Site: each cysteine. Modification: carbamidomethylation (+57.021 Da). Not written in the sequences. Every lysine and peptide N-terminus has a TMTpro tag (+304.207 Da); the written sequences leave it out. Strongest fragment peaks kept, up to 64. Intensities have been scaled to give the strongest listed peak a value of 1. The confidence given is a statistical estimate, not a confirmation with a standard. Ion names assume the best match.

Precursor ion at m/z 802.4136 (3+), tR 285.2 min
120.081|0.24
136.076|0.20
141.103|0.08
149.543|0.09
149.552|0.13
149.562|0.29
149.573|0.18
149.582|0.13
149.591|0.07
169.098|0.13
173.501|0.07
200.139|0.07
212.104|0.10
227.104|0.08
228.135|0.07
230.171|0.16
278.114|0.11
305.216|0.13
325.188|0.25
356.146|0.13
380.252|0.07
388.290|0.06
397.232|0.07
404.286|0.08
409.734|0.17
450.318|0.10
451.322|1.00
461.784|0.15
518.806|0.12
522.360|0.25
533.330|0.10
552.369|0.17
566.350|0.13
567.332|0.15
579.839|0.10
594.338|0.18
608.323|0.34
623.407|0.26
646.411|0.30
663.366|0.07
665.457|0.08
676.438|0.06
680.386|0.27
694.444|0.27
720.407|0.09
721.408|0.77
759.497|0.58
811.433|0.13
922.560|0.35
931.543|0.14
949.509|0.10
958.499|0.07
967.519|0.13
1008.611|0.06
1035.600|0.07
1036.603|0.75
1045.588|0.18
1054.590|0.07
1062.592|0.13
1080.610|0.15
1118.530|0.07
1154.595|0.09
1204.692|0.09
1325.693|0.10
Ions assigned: y1 at 451.32, y2 at 566.35, y3 at 680.39, y4 at 811.43, y5 at 958.50, y6 at 1118.53, b3 at 608.32, b4 at 721.41, b6 at 931.54, b7 at 1045.59, y3-NH3 at 663.37, int. PLN at 325.19, immonium F at 120.08, whole tag at 305.22
Proposed sequence: STDLPLNIECFMNDK [99%]
Molecular formula: C92[13C]14H171N21[15N]4O33S2
Theoretical neutral mass: 2404.2264 Da
Mass error: -3.1 ppm
Share of listed intensity explained: 33%
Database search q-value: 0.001
Species: Mus musculus

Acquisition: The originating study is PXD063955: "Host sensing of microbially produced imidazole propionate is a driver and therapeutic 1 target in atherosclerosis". Sample source (organism): Mus musculus. Enzyme used for proteolysis: trypsin. Mass spectrometer: Orbitrap Fusion. Fragmentation method: HCD.